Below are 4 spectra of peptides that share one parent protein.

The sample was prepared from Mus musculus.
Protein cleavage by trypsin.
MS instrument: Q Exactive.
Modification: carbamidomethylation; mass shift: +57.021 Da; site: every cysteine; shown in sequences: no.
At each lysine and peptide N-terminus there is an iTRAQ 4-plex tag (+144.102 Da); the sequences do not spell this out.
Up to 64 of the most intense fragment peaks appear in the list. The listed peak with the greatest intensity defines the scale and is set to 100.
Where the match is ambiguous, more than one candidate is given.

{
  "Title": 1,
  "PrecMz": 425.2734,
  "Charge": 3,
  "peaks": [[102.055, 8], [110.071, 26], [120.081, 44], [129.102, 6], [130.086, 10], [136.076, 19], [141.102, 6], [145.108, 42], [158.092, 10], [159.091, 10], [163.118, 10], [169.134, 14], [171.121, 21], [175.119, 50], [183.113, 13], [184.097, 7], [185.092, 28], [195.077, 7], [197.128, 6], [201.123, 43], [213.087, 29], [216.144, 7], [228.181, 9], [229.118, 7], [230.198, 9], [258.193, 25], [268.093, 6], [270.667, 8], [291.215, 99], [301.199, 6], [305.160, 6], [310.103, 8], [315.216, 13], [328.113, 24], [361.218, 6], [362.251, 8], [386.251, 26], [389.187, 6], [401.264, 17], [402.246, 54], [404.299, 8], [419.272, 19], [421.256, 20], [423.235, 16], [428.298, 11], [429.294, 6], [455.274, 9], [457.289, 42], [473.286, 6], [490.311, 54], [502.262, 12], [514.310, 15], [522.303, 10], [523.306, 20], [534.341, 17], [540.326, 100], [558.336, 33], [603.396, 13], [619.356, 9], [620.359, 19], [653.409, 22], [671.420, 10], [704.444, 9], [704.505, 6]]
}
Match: LQATLLAQK
Confidence: 0.99
Ion assignments: {"540.326": "b4-H2O", "291.215": "y1", "402.246": "y2-NH3", "490.311": "y3", "145.108": "intact tag", "457.289": "b3", "558.336": "b4", "386.251": "b2", "258.193": "b1", "653.409": "b5-H2O", "419.272": "y2", "401.264": "y2-H2O", "603.396": "y4", "671.420": "b5", "230.198": "a1", "429.294": "a3", "473.286": "y3-NH3"}

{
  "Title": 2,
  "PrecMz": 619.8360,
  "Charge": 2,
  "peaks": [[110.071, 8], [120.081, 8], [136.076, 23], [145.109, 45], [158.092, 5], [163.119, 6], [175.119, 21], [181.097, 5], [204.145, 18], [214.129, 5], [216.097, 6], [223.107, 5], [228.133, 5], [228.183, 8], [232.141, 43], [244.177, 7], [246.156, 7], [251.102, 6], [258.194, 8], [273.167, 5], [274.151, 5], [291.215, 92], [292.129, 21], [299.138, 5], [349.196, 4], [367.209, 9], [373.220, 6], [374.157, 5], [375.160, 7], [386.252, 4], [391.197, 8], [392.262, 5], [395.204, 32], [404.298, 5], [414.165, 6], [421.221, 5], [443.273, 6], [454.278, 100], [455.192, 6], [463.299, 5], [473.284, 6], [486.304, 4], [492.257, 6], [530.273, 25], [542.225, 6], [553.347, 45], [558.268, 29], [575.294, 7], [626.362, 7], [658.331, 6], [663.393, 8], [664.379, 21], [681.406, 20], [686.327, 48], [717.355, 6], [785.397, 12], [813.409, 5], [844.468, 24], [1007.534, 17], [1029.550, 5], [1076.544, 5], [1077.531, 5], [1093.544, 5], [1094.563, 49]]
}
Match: SYYQVYK
Confidence: 0.99
Ion assignments: {"454.278": "y2", "291.215": "y1", "686.327": "b4", "553.347": "y3", "145.109": "intact tag", "232.141": "b1", "395.204": "b2", "558.268": "b3", "530.273": "a3", "844.468": "y5", "136.076": "immonium Y", "292.129": "int(YQ)", "664.379": "y4-NH3", "681.406": "y4", "204.145": "a1", "1007.534": "y6", "785.397": "b5", "367.209": "a2", "391.197": "int(YQV)", "663.393": "y4-H2O", "455.192": "int(YYQ)", "658.331": "a4", "228.133": "int(QV)"}

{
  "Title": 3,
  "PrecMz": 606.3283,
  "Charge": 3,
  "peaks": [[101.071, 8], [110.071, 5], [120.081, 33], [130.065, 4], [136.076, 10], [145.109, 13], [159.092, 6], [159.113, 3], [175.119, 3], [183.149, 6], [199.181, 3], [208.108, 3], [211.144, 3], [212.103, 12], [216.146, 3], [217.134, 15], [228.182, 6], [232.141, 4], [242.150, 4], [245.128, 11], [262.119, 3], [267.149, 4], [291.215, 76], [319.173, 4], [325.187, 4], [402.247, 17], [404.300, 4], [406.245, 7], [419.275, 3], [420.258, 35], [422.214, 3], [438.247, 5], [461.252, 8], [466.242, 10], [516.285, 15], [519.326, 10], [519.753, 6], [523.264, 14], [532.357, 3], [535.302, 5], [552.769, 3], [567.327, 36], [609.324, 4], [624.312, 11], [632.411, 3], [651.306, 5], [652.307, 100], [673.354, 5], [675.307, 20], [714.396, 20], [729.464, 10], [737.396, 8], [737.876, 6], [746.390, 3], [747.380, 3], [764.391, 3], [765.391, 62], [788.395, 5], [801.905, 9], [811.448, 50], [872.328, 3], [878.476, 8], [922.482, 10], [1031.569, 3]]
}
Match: SSFGELIQPFFEK
Confidence: 0.99
Ion assignments: {"652.307": "b5", "291.215": "y1", "765.391": "b6", "811.448": "y5", "567.327": "y3", "420.258": "y2", "120.081": "immonium F", "714.396": "y4", "402.247": "y2-H2O", "217.134": "int(PF-CO)", "523.264": "b4", "145.109": "intact tag", "624.312": "a5", "245.128": "int(PF)", "466.242": "b3", "922.482": "y6-NH3", "461.252": "y6-H2O++", "878.476": "b7", "737.396": "a6", "101.071": "immonium Q", "438.247": "a3", "242.150": "int(IQ)", "232.141": "b1", "319.173": "b2", "747.380": "b6-H2O"}

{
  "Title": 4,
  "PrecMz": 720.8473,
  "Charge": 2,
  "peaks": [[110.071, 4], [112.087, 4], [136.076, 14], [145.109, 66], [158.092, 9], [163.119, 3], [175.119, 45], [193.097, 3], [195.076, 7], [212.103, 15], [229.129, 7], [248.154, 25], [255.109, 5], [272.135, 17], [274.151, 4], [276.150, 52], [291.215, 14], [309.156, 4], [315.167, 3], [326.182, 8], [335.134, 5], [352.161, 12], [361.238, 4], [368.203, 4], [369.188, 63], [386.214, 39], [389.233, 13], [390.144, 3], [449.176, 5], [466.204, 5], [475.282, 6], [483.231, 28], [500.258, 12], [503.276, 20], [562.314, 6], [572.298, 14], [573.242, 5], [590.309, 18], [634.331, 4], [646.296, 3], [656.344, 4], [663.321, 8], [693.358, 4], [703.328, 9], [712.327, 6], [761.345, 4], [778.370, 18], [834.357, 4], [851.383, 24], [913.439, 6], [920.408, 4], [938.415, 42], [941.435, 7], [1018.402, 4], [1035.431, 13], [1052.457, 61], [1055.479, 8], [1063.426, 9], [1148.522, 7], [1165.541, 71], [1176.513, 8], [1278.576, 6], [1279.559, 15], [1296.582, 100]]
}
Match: MLNSMGYNPNR
Confidence: 0.99
Ion assignments: {"1165.541": "y10", "145.109": "intact tag", "369.188": "y3-NH3", "1052.457": "y9", "276.150": "b1", "175.119": "y1", "938.415": "y8", "386.214": "y3", "483.231": "y4-NH3", "248.154": "a1", "851.383": "y7", "503.276": "b3", "778.370": "b6", "590.309": "b4", "272.135": "y2-NH3", "212.103": "int(NP)", "572.298": "b4-H2O", "136.076": "immonium Y", "389.233": "b2", "1035.431": "y9-NH3", "500.258": "y4", "352.161": "y6-NH3++", "158.092": "y1-NH3", "663.321": "y5", "1055.479": "b8", "941.435": "b7", "1148.522": "y10-NH3", "712.327": "precursor-NH3++", "913.439": "a7", "475.282": "a3", "562.314": "a4", "335.134": "int(GYN)", "112.087": "immonium R-NH3", "361.238": "a2", "761.345": "b6-NH3", "368.203": "y3-H2O", "834.357": "y7-NH3", "920.408": "y8-H2O", "390.144": "int(NSMG)", "315.167": "int(LNS)", "646.296": "y5-NH3"}

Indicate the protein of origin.
Adenylate kinase 8 (Ak8, Q32M07).

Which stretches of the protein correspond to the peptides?
SYYQVYK (105-111), LQATLLAQK (283-291), SSFGELIQPFFEK (311-323), MLNSMGYNPNR (364-374).

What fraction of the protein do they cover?
40 of 479 residues (8%).